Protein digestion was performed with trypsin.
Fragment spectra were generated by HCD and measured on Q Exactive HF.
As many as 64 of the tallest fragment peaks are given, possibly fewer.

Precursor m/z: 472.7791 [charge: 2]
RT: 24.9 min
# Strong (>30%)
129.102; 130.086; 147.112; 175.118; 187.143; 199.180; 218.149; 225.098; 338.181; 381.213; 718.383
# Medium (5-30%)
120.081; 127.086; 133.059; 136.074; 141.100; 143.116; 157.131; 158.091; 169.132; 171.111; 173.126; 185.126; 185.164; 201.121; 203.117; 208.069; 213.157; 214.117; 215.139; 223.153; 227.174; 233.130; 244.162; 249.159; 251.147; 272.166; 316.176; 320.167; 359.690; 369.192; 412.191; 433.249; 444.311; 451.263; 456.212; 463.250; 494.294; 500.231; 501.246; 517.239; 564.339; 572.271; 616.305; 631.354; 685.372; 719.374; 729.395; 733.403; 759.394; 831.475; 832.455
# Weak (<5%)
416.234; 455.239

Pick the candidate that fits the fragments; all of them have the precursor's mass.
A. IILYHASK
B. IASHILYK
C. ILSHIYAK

The answer is C, ILSHIYAK.

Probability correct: 0.99
Ion assignments: 147.112 -> y1+, 218.149 -> y2+, 381.213 -> y3+, 494.294 -> y4+, 631.354 -> y5+, 316.176 -> y5++, 718.383 -> y6+, 359.690 -> y6++, 831.475 -> y7+, 416.234 -> y7++, 227.174 -> b2+, 451.263 -> b4+, 564.339 -> b5+, 129.102 -> y1-H2O+, 130.086 -> y1-NH3+, 201.121 -> y2-NH3+, 433.249 -> b4-H2O+, 199.180 -> a2+, 338.181 -> internal LSH, 501.246 -> internal SHIY, 136.074 -> Y immonium